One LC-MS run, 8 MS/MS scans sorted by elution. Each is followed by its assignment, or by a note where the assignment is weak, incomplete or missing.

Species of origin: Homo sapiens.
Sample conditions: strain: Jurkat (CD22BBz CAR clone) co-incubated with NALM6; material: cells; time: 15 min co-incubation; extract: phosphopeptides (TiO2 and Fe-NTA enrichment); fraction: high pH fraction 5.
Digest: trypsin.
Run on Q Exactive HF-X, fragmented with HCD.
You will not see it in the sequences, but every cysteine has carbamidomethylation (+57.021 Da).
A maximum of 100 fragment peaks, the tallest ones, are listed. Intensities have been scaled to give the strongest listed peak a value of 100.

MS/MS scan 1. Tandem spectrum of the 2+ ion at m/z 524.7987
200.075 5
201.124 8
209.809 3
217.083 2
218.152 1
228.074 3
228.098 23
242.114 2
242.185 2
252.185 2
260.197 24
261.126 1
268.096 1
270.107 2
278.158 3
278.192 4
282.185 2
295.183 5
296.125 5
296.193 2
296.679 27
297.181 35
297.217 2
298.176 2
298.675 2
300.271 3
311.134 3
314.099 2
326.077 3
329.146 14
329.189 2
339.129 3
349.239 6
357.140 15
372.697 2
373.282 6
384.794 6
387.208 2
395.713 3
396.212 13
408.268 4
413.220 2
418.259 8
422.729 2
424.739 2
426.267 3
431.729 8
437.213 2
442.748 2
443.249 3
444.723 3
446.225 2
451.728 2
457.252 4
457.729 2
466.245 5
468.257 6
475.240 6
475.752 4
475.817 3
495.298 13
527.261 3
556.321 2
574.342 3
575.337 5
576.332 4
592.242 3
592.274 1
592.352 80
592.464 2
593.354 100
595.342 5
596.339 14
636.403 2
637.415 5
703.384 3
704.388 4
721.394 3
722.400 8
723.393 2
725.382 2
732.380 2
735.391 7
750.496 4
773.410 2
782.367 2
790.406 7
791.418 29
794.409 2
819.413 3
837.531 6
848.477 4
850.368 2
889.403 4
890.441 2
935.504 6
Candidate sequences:
- ISLSK[Label:2H(4)]S[Phospho]PTK[Label:2H(4)]: tentative, 60%
What each peak is: 201.12 (b2); 252.19 (y2); 296.19 (b3-H2O); 349.24 (y3); 418.26 (y4-H3PO4); 424.74 (y7 2+); 468.26 (y8 2+); 475.82 (precursor-H3PO4 2+); 637.42 (y6-H3PO4); 735.39 (y6); 750.50 (y7-H3PO4); 837.53 (y8-H3PO4); 848.48 (y7); 935.50 (y8)

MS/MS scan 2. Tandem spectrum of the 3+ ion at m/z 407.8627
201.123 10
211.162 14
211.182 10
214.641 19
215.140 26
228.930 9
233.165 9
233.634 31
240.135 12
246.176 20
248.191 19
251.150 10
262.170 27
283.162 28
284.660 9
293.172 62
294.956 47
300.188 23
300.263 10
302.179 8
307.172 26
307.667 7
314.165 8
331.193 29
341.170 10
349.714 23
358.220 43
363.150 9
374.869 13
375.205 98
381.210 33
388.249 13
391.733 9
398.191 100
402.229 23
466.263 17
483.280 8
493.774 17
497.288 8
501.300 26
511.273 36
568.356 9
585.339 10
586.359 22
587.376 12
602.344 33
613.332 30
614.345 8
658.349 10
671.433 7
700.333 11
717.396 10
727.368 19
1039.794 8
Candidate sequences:
- HR[Label:13C(6)]PS[Phospho]FLGCR[Label:13C(6)]: confident, 99%
Modified residues: a heavy SILAC label on R2, phosphorylation on S4 and a heavy SILAC label on R9; Backbone bonds with an ion: 5 of 8; Taxon: Homo sapiens
What each peak is: 233.63 (b4-H3PO4 2+); 283.16 (b2-NH3); 300.19 (b2); 307.17 (b5-H3PO4 2+); 341.17 (y2); 375.21 (precursor-H3PO4 3+); 398.19 (y3); 466.26 (b4-H3PO4); 493.77 (y8-H3PO4 2+); 511.27 (y4); 613.33 (b5-H3PO4); 658.35 (y5); 727.37 (y6-H3PO4)

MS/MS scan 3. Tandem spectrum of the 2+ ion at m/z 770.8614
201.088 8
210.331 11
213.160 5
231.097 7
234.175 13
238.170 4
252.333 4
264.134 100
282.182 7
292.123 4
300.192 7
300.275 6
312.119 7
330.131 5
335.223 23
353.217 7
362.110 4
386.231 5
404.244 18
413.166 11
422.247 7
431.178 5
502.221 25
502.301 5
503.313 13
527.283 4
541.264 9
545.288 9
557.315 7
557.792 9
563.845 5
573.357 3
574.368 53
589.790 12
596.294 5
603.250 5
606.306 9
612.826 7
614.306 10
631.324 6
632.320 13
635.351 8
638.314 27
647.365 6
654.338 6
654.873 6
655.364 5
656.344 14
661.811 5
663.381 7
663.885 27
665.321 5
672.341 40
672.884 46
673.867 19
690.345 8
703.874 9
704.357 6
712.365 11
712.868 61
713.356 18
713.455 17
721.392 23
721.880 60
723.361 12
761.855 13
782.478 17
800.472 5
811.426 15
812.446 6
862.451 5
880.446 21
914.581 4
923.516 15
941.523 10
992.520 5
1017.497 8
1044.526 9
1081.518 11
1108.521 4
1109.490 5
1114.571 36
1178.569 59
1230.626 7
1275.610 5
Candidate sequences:
- EAETK[Label:2H(4)]S[Phospho]PLVS[Phospho]PSK[Label:2H(4)]: fairly confident, 95%
Modified residues: a SILAC label on K5, phosphorylation on S6, phosphorylation on S10 and a SILAC label on K13; Backbone bonds with an ion: 7 of 12; Taxon: Homo sapiens
What each peak is: 201.09 (b2); 238.17 (y2); 312.12 (b3-H2O); 330.13 (b3); 335.22 (y3); 404.24 (y4-H3PO4); 413.17 (b4-H2O); 431.18 (b4); 502.22 (y4); 503.31 (y5-H3PO4); 545.29 (b5-H2O); 557.32 (y10-H3PO4 2+); 606.31 (y10 2+); 632.32 (b6-H3PO4); 661.81 (y11-H2O 2+); 713.46 (y7-H3PO4); 721.88 (precursor-H3PO4 2+); 761.86 (precursor-H2O 2+); 811.43 (y7); 880.45 (y8-H3PO4); 941.52 (b9-H3PO4); 1108.52 (b10-H3PO4)

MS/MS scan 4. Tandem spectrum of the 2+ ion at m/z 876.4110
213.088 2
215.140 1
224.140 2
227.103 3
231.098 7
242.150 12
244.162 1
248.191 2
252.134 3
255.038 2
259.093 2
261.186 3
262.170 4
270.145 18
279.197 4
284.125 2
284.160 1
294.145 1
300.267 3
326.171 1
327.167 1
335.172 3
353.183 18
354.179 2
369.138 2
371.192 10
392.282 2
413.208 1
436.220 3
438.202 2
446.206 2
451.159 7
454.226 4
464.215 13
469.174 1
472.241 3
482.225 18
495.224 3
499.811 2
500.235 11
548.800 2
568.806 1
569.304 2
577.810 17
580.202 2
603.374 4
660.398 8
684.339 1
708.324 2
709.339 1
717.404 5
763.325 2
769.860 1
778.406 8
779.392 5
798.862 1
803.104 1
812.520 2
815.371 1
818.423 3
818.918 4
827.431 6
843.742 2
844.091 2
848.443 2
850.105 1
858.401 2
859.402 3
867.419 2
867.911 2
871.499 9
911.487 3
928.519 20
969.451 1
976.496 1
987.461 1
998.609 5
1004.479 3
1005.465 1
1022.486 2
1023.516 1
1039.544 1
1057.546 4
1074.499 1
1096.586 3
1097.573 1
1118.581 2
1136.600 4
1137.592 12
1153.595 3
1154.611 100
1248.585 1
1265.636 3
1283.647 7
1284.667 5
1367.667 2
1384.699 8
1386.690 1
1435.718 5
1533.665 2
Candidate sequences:
- SS[Phospho]ITEPEGPNGPNIQK[Label:2H(4)]: leaning, 65%
- S[Phospho]SITEPEGPNGPNIQK[Label:2H(4)]: doubtful, 35%
Taxon: Homo sapiens
What each peak is (best match): 213.09 (int(TE-H2O)); 215.14 (int(IT)); 227.10 (int(EP)); 231.10 (int(TE)); 242.15 (int(IQ)); 255.04 (b2); 261.19 (y2-H2O); 262.17 (y2-NH3); 270.15 (b3-H3PO4); 279.20 (y2); 284.13 (int(PEG)); 371.19 (b4-H3PO4); 392.28 (y3); 451.16 (b4-H2O); 469.17 (b4); 495.22 (int(PEGPN)); 500.24 (b5-H3PO4); 568.81 (y11-H2O 2+); 569.30 (y11-NH3 2+); 577.81 (y11 2+); 580.20 (b5-H2O); 603.37 (y5); 660.40 (y6); 684.34 (y13-NH3 2+); 827.43 (precursor-H3PO4 2+); 867.42 (precursor-H2O 2+); 867.91 (precursor-NH3 2+); 871.50 (y8); 911.49 (y9-NH3); 928.52 (y9); 1039.54 (y10-H2O); 1057.55 (y10); 1136.60 (y11-H2O); 1137.59 (y11-NH3); 1154.61 (y11); 1265.64 (y12-H2O); 1283.65 (y12); 1367.67 (y13-NH3); 1384.70 (y13)

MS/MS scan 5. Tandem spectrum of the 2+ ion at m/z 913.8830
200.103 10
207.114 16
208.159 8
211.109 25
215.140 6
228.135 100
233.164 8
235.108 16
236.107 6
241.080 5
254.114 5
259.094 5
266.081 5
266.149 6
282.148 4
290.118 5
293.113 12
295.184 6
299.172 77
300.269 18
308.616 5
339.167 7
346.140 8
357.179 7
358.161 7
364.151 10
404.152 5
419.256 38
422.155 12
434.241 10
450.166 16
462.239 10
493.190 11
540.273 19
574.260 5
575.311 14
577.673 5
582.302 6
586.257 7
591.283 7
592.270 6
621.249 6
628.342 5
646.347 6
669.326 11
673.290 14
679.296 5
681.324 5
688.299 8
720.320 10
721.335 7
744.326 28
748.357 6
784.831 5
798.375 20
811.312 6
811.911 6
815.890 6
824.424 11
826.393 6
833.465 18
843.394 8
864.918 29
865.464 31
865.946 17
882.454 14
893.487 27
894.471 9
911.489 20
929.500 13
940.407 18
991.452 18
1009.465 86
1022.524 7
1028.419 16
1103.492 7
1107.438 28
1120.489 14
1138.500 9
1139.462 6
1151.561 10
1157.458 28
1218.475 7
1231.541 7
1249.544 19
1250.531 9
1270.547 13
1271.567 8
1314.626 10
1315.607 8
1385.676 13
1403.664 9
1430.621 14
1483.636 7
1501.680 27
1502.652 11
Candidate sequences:
- VQAYEEPS[Phospho]VASS[Phospho]PNGK[Label:2H(4)]: confident, 98%
Modified residues: phosphorylation on S8, phosphorylation on S12 and a SILAC label on K16; Backbone bonds with an ion: 11 of 15; Taxon: Homo sapiens
What each peak is: 200.10 (int(QA)); 207.11 (int(AY-CO)); 208.16 (y2); 211.11 (b2-NH3); 228.14 (b2); 235.11 (int(AY)); 241.08 (int(EE-H2O)); 259.09 (int(EE)); 282.15 (b3-NH3); 293.11 (int(YE)); 299.17 (b3); 346.14 (int(AYE-H2O)); 364.15 (int(AYE)); 419.26 (y4); 422.16 (int(YEE)); 434.24 (a4); 462.24 (b4); 493.19 (int(AYEE)); 574.26 (b5-NH3); 575.31 (y6-H3PO4); 586.26 (y5); 591.28 (b5); 646.35 (y7-H3PO4); 673.29 (y6); 720.32 (b6); 744.33 (y7); 843.39 (y8); 1009.47 (y10-H3PO4); 1107.44 (y10); 1138.50 (y11-H3PO4); 1218.48 (y11-H2O); 1430.62 (y13-H3PO4)

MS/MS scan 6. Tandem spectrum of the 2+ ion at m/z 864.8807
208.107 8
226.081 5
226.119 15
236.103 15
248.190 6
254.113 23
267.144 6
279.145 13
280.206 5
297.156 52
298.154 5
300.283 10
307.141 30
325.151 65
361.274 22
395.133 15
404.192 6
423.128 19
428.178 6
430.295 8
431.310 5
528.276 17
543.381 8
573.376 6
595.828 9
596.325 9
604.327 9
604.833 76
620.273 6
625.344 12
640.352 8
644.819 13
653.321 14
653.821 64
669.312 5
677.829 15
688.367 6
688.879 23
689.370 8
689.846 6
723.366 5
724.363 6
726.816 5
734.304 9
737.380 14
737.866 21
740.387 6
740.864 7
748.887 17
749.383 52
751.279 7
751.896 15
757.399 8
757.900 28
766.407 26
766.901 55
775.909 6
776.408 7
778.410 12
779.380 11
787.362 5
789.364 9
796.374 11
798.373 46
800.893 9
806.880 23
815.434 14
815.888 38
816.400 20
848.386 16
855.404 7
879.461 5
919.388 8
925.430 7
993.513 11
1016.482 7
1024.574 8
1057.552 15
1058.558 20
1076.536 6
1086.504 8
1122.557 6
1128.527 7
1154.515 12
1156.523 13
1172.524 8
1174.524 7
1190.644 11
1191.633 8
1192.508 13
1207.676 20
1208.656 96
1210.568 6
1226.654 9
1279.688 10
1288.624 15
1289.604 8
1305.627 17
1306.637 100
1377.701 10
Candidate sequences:
- SS[Phospho]PAPSENTHIS[Phospho]PLK[Label:2H(4)]: leaning, 80%
- S[Phospho]SPAPSENTHIS[Phospho]PLK[Label:2H(4)]: doubtful, 15%
Taxon: Homo sapiens
What each peak is (best match): 254.11 (b3-H3PO4); 325.15 (b4-H3PO4); 361.27 (y3); 395.13 (a4); 423.13 (b4); 428.18 (int(PSEN)); 430.30 (y4-H3PO4); 528.28 (y4); 543.38 (y5-H3PO4); 604.83 (y11-H3PO4 2+); 640.35 (y12-H3PO4 2+); 644.82 (y11-H2O 2+); 653.82 (y11 2+); 688.88 (y13-H3PO4 2+); 737.87 (y13 2+); 778.41 (y6); 815.89 (precursor-H3PO4 2+); 879.46 (y7); 993.51 (y8); 1024.57 (y9-H3PO4); 1122.56 (y9); 1208.66 (y11-H3PO4); 1279.69 (y12-H3PO4); 1288.62 (y11-H2O); 1289.60 (y11-NH3); 1306.64 (y11)

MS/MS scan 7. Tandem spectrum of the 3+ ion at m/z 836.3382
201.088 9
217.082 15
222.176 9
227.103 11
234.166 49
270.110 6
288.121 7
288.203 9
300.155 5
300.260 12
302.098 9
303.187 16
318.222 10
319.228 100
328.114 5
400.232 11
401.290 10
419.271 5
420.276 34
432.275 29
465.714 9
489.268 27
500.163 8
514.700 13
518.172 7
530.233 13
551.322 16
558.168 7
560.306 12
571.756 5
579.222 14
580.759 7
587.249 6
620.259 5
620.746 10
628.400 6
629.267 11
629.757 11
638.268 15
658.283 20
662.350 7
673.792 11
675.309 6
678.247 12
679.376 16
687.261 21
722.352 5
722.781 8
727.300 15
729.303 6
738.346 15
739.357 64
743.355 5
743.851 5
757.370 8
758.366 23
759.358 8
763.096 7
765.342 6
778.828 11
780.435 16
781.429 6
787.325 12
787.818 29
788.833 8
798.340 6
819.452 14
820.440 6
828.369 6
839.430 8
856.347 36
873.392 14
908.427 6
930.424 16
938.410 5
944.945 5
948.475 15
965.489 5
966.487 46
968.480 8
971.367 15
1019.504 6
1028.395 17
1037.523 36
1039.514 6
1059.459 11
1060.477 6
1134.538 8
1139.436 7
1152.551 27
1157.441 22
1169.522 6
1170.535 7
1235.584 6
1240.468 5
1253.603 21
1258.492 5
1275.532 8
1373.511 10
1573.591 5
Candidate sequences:
- R[Label:13C(6)]AS[Phospho]WAS[Phospho]ENGETDAEGTQMTPAK[Label:2H(4)]: fairly confident, 90%
Modified residues: a heavy SILAC label on R1, phosphorylation on S3, phosphorylation on S6 and a SILAC label on K22; Backbone bonds with an ion: 14 of 21; Taxon: Homo sapiens
What each peak is: 201.09 (b3 2+); 217.08 (int(TD)); 222.18 (y2); 234.17 (b2); 270.11 (int(GET-H2O)); 288.12 (int(GET)); 303.19 (b3-H3PO4); 319.23 (y3); 420.28 (y4); 489.27 (b4-H3PO4); 551.32 (y5); 560.31 (b5-H3PO4); 587.25 (b4); 658.28 (b5); 662.35 (y6-NH3); 678.25 (b11 2+); 679.38 (y6); 727.30 (b6-H3PO4); 780.44 (y7); 856.35 (b7-H3PO4); 948.48 (y9-H2O); 966.49 (y9); 1019.50 (y10-H2O); 1037.52 (y10); 1134.54 (y11-H2O); 1152.55 (y11); 1235.58 (y12-H2O); 1253.60 (y12)

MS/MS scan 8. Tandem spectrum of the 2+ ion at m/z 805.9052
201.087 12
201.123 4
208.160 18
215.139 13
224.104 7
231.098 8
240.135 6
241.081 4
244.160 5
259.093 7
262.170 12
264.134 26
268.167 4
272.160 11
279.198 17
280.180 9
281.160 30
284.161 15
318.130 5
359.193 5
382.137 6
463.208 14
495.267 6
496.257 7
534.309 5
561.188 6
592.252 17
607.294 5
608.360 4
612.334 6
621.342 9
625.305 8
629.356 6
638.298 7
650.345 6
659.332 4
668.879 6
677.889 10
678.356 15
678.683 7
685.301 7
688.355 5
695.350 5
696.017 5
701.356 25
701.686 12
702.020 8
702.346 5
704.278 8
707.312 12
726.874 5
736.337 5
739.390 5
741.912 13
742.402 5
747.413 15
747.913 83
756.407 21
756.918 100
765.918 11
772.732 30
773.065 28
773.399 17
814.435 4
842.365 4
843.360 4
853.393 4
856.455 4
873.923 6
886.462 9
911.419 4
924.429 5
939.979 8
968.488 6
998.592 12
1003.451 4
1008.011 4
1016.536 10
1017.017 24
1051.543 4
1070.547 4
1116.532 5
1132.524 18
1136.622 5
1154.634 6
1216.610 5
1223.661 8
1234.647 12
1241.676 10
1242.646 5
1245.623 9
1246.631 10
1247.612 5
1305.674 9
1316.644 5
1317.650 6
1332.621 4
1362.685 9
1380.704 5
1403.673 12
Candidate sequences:
- SALSSS[Phospho]LR[Label:13C(6)]DLSEAGK[Label:2H(4)]: fairly confident, 90%
- SALSS[Phospho]SLR[Label:13C(6)]DLSEAGK[Label:2H(4)]: doubtful, 5%
Modified residues: phosphorylation on S6, a heavy SILAC label on R8 and a SILAC label on K15; Backbone bonds with an ion: 8 of 14; Taxon: Homo sapiens
What each peak is (best match): 208.16 (y2); 262.17 (y3-NH3); 272.16 (b3); 279.20 (y3); 359.19 (b4); 495.27 (y5); 534.31 (y10-H3PO4 2+); 608.36 (y6); 621.34 (y12-H3PO4 2+); 677.89 (y13-H3PO4 2+); 726.87 (y13 2+); 756.92 (precursor-H3PO4 2+); 998.59 (y9); 1003.45 (b9); 1116.53 (b10); 1154.63 (y11-H3PO4); 1234.65 (b12-H3PO4); 1241.68 (y12-H3PO4); 1305.67 (b13-H3PO4); 1332.62 (b12); 1362.69 (b14-H3PO4); 1403.67 (b13)